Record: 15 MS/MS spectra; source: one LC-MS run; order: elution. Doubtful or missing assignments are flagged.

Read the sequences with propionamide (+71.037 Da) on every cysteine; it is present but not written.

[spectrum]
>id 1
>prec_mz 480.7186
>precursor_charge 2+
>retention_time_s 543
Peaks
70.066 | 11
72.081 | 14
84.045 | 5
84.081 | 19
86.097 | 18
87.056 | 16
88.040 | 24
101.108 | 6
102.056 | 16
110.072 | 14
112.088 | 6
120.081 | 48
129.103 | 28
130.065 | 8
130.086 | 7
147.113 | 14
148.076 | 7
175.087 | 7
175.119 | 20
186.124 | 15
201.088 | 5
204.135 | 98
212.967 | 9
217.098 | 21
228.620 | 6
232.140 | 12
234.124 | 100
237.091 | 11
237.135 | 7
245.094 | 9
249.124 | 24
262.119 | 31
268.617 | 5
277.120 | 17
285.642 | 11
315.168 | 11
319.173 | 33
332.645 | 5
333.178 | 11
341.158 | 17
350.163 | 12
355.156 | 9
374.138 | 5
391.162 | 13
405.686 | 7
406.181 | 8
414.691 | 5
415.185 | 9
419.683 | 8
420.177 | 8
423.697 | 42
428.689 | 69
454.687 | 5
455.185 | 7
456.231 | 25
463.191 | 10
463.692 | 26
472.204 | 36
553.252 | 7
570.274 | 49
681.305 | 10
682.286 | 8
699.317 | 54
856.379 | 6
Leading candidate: NFENHSGR, 0.99
Mods: none
Elemental formula: C39H57N15O14
Calculated mass: 959.4209 Da
Organism: Bos taurus
Neutral mass: 959.423 Da
Specificity: one end was not made by the enzyme
What each peak is:
234.12 → a_2
699.32 → y_6
570.27 → y_5
120.08 → imm. F
423.70 → y_7²⁺
472.20 → precursor-NH3²⁺
319.17 → y_3
262.12 → b_2
456.23 → y_4
249.12 → internal FE-CO
175.12 → y_1
277.12 → internal FE
341.16 → y_6-H2O²⁺
102.06 → imm. E
87.06 → a_1
110.07 → imm. H
391.16 → b_3
232.14 → y_2
350.16 → y_6²⁺
285.64 → y_5²⁺
681.31 → y_6-H2O
415.19 → y_7-NH3²⁺
245.09 → b_2-NH3
682.29 → y_6-NH3
553.25 → y_5-NH3
228.62 → y_4²⁺
112.09 → imm. R-NH3
84.05 → imm. E-H2O
374.14 → b_3-NH3
414.69 → y_7-H2O²⁺

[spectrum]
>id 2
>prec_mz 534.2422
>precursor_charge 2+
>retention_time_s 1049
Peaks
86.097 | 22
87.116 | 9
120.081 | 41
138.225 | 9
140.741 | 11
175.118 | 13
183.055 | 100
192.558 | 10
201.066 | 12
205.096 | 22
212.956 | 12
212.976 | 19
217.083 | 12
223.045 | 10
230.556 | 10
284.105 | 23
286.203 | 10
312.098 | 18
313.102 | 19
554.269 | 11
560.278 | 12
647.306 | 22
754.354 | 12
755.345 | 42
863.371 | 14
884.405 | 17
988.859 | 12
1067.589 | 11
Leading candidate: FGSESGDNVR, 0.85
Mods: none
Elemental formula: C43H66N14O18
Calculated mass: 1066.4680 Da
Organism: Bos taurus
Neutral mass: 1066.470 Da
Specificity: one end was not made by the enzyme
What each peak is:
120.08 → imm. F
647.31 → y_6
205.10 → b_2
863.37 → y_8
175.12 → y_1
560.28 → y_5

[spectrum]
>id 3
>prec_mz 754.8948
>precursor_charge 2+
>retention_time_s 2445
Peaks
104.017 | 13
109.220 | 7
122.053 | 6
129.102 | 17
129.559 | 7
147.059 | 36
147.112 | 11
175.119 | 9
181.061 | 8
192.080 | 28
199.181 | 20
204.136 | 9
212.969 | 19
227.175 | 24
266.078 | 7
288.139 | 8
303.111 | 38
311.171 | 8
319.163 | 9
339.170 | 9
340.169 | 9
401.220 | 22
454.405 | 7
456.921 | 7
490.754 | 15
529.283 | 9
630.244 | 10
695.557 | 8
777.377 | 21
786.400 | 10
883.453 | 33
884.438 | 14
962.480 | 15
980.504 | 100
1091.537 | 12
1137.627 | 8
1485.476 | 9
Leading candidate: ILCQPPPEIQN[+0.9840]GK, 0.98
Mods: deamidation on N11
Elemental formula: C66H109N17O21S
Calculated mass: 1507.7705 Da
Organism: Bos taurus
Neutral mass: 1507.775 Da
What each peak is:
980.50 → y_9
303.11 → internal CQ
883.45 → y_8
227.18 → b_2
401.22 → b_3
199.18 → a_2
129.10 → y_1-H2O
490.75 → y_9²⁺
962.48 → y_9-H2O
1091.54 → y_10-NH3
147.11 → y_1
786.40 → y_7
319.16 → y_3
204.14 → y_2
529.28 → b_4
288.14 → internal LC

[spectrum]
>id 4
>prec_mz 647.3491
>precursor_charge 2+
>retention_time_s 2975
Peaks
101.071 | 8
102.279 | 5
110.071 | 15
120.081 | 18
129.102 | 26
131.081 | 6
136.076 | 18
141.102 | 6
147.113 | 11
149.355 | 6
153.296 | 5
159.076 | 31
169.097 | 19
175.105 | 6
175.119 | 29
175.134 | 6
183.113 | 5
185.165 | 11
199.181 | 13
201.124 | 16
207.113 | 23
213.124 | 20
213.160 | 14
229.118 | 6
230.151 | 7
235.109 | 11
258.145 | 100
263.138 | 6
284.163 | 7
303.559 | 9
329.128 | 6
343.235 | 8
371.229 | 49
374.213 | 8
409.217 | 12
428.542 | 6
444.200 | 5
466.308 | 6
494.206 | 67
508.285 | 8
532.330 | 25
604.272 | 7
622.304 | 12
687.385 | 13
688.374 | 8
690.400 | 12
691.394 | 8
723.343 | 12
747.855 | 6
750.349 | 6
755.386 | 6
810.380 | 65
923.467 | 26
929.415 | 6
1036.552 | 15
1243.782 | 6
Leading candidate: SAVLISTKPGCF, 0.99
Mods: only the fixed ones
Elemental formula: C58H96N14O17S
Calculated mass: 1292.6799 Da
Neutral mass: 1292.684 Da
Specificity: one end was not made by the enzyme
What each peak is:
258.15 → b_3
494.21 → y_4
810.38 → y_7
371.23 → b_4
159.08 → b_2
923.47 → y_8
120.08 → imm. F
201.12 → internal IS
1036.55 → y_9
213.16 → internal VL
723.34 → y_6
622.30 → y_5
185.17 → internal VL-CO
343.24 → a_4
230.15 → a_3
466.31 → b_5-H2O
131.08 → a_2
329.13 → internal PGC
183.11 → internal IS-H2O

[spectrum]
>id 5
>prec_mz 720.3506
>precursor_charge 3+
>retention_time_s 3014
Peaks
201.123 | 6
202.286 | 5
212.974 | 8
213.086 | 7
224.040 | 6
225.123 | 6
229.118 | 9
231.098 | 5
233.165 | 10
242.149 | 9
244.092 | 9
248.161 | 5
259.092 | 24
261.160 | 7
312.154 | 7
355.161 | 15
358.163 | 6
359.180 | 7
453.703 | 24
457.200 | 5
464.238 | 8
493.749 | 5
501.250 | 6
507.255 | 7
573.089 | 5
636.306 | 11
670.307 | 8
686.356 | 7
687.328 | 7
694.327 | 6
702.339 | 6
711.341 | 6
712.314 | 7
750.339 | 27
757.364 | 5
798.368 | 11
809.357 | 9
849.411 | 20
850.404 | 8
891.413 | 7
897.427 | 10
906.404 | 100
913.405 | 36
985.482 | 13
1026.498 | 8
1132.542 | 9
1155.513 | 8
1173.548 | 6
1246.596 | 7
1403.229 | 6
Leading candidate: LQKEEEVEFLYNENM[+15.9949]VK picked at isotope +1, 0.99
Mods: oxidation on M15
Elemental formula: C95H148N22O33S
Calculated mass: 2157.0300 Da
Organism: Bos taurus
Neutral mass: 2158.030 Da (M+1 peak)
What each peak is:
913.41 → y_7
750.34 → y_6
985.48 → b_8
636.31 → y_5
242.15 → b_2
1132.54 → b_9
1026.50 → y_8
507.26 → y_4
1173.55 → y_9
225.12 → b_2-NH3
757.36 → b_6
457.20 → y_7²⁺

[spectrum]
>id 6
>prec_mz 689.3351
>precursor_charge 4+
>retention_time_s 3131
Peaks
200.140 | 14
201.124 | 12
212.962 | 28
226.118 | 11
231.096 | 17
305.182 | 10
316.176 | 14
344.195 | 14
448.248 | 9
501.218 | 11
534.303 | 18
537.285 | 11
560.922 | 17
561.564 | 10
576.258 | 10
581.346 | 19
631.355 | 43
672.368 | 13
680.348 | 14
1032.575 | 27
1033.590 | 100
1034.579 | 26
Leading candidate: TEESASDKGNEAGAHVPPPFTPYVPR picked at isotope +1, 0.60
Neutral mass: 2753.311 Da (M+1 peak)
What each peak is:
631.36 → y_5
534.30 → y_4
560.92 → b_17³⁺
231.10 → b_2
316.18 → y_5²⁺
501.22 → b_10-H2O²⁺
537.29 → y_9²⁺

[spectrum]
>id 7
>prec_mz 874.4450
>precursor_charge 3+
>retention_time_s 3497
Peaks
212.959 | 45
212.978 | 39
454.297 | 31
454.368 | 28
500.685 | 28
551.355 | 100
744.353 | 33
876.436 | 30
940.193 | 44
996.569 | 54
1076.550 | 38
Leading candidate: DAASATQVASAPDAPAAEGSLTSPPPLK picked at isotope +1, 0.60
Neutral mass: 2620.313 Da (M+1 peak)
What each peak is:
551.36 → y_5
996.57 → y_10
744.35 → b_8
454.30 → y_4

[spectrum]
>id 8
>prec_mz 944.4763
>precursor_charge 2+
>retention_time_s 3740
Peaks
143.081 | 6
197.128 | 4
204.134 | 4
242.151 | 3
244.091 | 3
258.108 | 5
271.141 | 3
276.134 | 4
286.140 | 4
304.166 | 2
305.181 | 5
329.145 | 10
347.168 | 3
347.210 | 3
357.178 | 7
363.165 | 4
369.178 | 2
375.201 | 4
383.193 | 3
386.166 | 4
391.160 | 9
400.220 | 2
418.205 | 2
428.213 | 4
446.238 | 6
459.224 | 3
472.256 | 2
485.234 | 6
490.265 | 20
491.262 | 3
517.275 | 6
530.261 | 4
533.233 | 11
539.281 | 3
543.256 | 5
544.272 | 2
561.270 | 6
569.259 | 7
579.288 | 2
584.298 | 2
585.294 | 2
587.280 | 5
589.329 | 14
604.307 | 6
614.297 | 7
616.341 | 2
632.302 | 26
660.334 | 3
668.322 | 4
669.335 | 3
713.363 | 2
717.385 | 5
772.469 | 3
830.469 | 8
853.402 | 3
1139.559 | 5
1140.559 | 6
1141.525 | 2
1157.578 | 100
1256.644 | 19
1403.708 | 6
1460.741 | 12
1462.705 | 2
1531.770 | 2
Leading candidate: AAVDAGFVPN[+0.9840]DLQVGQTGK, 0.90
Mods: deamidation on N10
Elemental formula: C82H130N22O29
Calculated mass: 1886.9374 Da
Organism: Bos taurus
Neutral mass: 1886.938 Da
What each peak is:
1157.58 → y_11
632.30 → b_7
490.27 → y_5
1256.64 → y_12
589.33 → y_6
1460.74 → y_14
391.16 → internal DAGF
830.47 → y_8
569.26 → internal PN[+0.9840]DLQ
357.18 → b_4
614.30 → b_7-H2O
143.08 → b_2
604.31 → a_7
1140.56 → y_11-NH3
1403.71 → y_13
485.23 → b_6
305.18 → y_3
717.39 → y_7
1139.56 → y_11-H2O
197.13 → internal VP
286.14 → internal AVD
276.13 → internal AGF
375.20 → internal AGFV
428.21 → b_5
204.13 → y_2
668.32 → internal PN[+0.9840]DLQV
242.15 → b_3
244.09 → internal DAG
459.22 → internal FVPN[+0.9840]
400.22 → a_5
1531.77 → y_15
579.29 → y_11²⁺
304.17 → internal GFV
713.36 → b_8-H2O

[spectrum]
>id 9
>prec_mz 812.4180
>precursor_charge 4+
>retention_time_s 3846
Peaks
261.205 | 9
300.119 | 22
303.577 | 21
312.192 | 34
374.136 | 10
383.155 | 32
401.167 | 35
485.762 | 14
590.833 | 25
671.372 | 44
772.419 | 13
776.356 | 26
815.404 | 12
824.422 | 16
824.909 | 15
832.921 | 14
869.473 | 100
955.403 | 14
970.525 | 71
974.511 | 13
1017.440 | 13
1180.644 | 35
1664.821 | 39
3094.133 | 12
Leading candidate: GDSNQQTTPLHTSALLPSDTPITPTPEQIGK picked at isotope +2, 0.60
Neutral mass: 3245.643 Da (M+2 peak)
What each peak is:
869.47 → y_8
970.53 → y_9
671.37 → y_6
1664.82 → b_16
401.17 → internal PSDT
1180.64 → y_11
312.19 → internal TPL
590.83 → y_11²⁺
300.12 → internal PSD
832.92 → b_16²⁺
485.76 → y_9²⁺
974.51 → y_19-NH3²⁺
772.42 → y_7
374.14 → b_4

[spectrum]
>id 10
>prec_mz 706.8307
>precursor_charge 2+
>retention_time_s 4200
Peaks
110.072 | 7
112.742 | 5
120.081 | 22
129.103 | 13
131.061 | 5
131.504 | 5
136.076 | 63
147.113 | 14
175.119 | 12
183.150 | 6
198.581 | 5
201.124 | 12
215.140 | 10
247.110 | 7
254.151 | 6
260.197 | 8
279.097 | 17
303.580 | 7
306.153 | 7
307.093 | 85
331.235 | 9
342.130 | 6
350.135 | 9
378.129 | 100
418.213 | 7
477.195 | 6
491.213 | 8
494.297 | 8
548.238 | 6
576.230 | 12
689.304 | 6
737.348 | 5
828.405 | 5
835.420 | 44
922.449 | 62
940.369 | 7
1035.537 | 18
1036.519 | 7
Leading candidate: [+27.9949]-DYALSPEDYALK, 0.85
Mods: formylation on the N-terminus
Elemental formula: C64H93N13O23
Calculated mass: 1411.6507 Da
Organism: Bos taurus
Neutral mass: 1411.647 Da
What each peak is:
378.13 → b_3
307.09 → b_2
136.08 → imm. Y
922.45 → y_8
835.42 → y_7
1035.54 → y_9
279.10 → a_2
147.11 → y_1
129.10 → y_1-H2O
576.23 → internal PEDYA
201.12 → internal LS
331.24 → y_3
350.14 → a_3
491.21 → b_4
260.20 → y_2
494.30 → y_4
418.21 → y_7²⁺
342.13 → internal PED

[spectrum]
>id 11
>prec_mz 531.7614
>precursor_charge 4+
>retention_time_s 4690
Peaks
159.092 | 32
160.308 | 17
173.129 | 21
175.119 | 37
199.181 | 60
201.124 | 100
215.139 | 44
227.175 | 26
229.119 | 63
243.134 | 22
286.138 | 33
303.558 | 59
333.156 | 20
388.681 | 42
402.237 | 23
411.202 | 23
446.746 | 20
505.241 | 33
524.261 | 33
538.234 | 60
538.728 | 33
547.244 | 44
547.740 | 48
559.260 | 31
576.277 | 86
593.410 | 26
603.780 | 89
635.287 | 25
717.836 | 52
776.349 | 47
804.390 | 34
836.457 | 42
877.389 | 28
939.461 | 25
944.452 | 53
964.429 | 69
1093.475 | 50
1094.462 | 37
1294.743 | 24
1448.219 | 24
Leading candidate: DKNFAIDIIESTHDYWR picked at isotope +1, 0.99
Mods: none
Elemental formula: C96H139N25O30
Calculated mass: 2122.0120 Da
Organism: Bos taurus
Neutral mass: 2123.016 Da (M+1 peak)
What each peak is:
201.12 → internal ID-CO
603.78 → y_9²⁺
576.28 → b_5
964.43 → y_7
229.12 → internal ID
538.23 → y_8-H2O²⁺
199.18 → internal II-CO
717.84 → y_11²⁺
1093.48 → y_8
547.74 → y_8²⁺ iso1
776.35 → y_5
215.14 → internal IE-CO
547.24 → y_8²⁺
388.68 → y_5²⁺
175.12 → y_1
804.39 → b_7
505.24 → b_4
538.73 → y_8-NH3²⁺
524.26 → y_3
159.09 → imm. W
559.26 → b_5-NH3
877.39 → y_6
227.18 → internal II
243.13 → internal IE
333.16 → internal NFA

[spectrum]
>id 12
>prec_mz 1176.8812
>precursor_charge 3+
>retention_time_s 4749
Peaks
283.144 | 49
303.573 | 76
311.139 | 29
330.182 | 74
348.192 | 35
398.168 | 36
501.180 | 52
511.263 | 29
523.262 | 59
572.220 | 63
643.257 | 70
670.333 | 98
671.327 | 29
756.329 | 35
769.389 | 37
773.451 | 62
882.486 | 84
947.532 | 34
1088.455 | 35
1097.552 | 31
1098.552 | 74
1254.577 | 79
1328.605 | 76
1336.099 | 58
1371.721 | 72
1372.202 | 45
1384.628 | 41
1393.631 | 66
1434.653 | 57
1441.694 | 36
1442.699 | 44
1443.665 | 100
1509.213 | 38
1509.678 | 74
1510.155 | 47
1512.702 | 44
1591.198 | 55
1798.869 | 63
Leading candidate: ISFYMTNYGEEGTHVGSAAALDDTDLVFGQYR picked at isotope +1, 0.55; alternatively ISFYMTN[+0.9840]YGEEGTHVGSAAALDDTDLVFGQYR, 0.35
Organism: Bos taurus
Neutral mass: 3527.622 Da (M+1 peak)
What each peak is for the first candidate:
1443.67 → y_27²⁺
670.33 → y_5
882.49 → y_7
1254.58 → y_24²⁺
1328.61 → y_11
330.18 → b_3-H2O
1098.55 → y_9
1798.87 → y_17
523.26 → y_4
1336.10 → y_25²⁺
1434.65 → y_27-H2O²⁺
283.14 → internal FY-CO
1442.70 → y_12 iso1
1384.63 → y_26-NH3²⁺
1509.21 → y_28²⁺
769.39 → y_6
1441.69 → y_12
398.17 → internal SFY
348.19 → b_3
511.26 → b_4
311.14 → internal FY

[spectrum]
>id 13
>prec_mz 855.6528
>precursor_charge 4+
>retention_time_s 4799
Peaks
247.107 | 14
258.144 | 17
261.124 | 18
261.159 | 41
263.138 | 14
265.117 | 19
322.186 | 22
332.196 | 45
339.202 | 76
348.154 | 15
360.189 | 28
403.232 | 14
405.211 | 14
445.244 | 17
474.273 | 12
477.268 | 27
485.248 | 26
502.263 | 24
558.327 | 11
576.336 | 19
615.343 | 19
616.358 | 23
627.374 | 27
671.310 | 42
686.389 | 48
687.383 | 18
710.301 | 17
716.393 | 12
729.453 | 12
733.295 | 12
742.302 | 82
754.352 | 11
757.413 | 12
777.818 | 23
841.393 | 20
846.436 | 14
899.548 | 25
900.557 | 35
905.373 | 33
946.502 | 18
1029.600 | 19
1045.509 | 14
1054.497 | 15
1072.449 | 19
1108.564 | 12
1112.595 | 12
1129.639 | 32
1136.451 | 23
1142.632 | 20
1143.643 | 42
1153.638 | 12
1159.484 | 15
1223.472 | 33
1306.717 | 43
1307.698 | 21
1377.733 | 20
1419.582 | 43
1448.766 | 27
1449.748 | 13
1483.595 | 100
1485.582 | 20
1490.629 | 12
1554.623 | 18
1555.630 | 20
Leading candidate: YTIVVSATASDAAPLQYLAPYSGCSM[+15.9949]GEYFR picked at isotope +1, 0.80; alternatively YTIVVSATASDAAPLQ[+0.9840]YLAPYSGCSM[+15.9949]GEYFR, 0.10
Organism: Bos taurus
Neutral mass: 3418.582 Da (M+1 peak)
What each peak is for the first candidate:
1483.60 → y_12
742.30 → y_12²⁺
339.20 → internal PLQ
686.39 → internal PLQYLA
671.31 → y_5
1223.47 → y_10
905.37 → y_7
360.19 → b_3-H2O
477.27 → b_4
485.25 → y_3
502.26 → internal PLQY
1136.45 → y_9
777.82 → y_13²⁺
322.19 → y_2
1555.63 → y_13 iso1
576.34 → b_5
615.34 → internal PLQYL
265.12 → b_2
1072.45 → y_9-CH4SO
1554.62 → y_13
710.30 → y_12-CH4SO²⁺
258.14 → internal VSA
445.24 → internal YLAP
348.15 → internal PYS
1159.48 → y_10-CH4SO
247.11 → b_2-H2O
405.21 → internal LQY
1490.63 → y_13-CH4SO
716.39 → b_7-H2O
733.30 → y_12-H2O²⁺
754.35 → y_6-CH4SO
558.33 → b_5-H2O

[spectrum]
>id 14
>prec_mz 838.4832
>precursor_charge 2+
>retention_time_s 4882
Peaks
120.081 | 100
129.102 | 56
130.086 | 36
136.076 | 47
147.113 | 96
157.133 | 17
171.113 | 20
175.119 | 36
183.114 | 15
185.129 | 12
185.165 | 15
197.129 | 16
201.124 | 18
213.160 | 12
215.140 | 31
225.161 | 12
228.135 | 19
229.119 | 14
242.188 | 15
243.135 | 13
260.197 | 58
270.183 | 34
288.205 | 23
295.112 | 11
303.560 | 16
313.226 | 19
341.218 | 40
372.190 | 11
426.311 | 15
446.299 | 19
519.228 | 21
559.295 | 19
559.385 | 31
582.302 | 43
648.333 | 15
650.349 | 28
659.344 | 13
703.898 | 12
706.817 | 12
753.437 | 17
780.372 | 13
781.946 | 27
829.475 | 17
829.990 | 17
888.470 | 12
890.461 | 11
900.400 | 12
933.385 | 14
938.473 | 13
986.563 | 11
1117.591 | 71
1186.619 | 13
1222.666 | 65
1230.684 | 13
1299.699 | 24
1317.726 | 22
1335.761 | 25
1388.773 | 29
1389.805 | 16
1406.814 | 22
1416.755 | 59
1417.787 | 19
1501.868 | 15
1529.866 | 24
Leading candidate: IGVAIGDQILDLSVIK and a sodium ion in place of a proton (+21.982 Da), position not fixed by the fragments, 0.90
Organism: Bos taurus
Neutral mass: 1674.952 Da
What each peak is:
147.11 → y_1
1117.59 → b_11
1222.67 → y_11
1416.76 → b_14
260.20 → y_2
129.10 → y_1-H2O
341.22 → b_4
130.09 → y_1-NH3
270.18 → b_3
559.39 → y_5
1388.77 → y_13-H2O
781.95 → y_15²⁺
1335.76 → y_12
1299.70 → b_13-H2O
1529.87 → b_15
1406.81 → y_13
1317.73 → b_13
171.11 → b_2
313.23 → a_4
228.14 → internal GVA
446.30 → y_4
201.12 → internal LS
753.44 → y_14²⁺
829.48 → precursor-H2O²⁺
157.13 → internal AI-CO
183.11 → internal LS-H2O
185.17 → internal VI-CO
648.33 → b_7
1501.87 → a_15
242.19 → a_3
229.12 → internal LD
1230.68 → b_12
213.16 → internal VI
185.13 → internal AI
703.90 → y_13²⁺

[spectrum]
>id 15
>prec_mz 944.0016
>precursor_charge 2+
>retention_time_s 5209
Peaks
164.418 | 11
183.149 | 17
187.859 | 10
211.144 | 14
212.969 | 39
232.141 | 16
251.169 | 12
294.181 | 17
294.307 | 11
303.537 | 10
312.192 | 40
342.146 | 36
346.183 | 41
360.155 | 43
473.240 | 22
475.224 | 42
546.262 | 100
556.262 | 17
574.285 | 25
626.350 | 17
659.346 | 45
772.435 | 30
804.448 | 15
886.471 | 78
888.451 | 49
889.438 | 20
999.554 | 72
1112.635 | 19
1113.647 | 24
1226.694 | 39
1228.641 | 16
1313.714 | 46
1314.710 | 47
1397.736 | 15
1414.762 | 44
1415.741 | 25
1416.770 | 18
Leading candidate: [+27.9949]-FSPLTSNLINLLAENGR, 0.90
Mods: formylation on the N-terminus
Elemental formula: C83H135N23O27
Calculated mass: 1885.9898 Da
Neutral mass: 1885.989 Da
What each peak is:
546.26 → y_5
886.47 → y_8
999.55 → y_9
888.45 → b_8
1314.71 → y_12 iso1
1313.71 → y_12
659.35 → y_6
1414.76 → y_13
360.16 → b_3
475.22 → y_4
346.18 → y_3
312.19 → internal PLT
1226.69 → y_11
342.15 → b_3-H2O
772.44 → y_7
574.29 → b_5
1113.65 → y_10 iso1
473.24 → b_4
1112.64 → y_10
294.18 → internal PLT-H2O
626.35 → internal PLTSNL
183.15 → internal PL-CO
232.14 → y_2
1228.64 → b_11
804.45 → y_15-NH3²⁺
1397.74 → y_13-NH3
211.14 → internal PL

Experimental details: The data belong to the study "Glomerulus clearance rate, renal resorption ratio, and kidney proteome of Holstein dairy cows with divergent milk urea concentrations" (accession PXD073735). The sample was taken from Bos taurus. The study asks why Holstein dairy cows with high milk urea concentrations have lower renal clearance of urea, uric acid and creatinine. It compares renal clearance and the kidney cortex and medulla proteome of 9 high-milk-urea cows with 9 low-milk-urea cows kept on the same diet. Experimental condition: strain: German Holstein; material: kidney cortex and medulla; medium: total mixed ration, 15% crude protein. Digestion of the proteins employed trypsin. Instrument for these spectra: Q Exactive HF.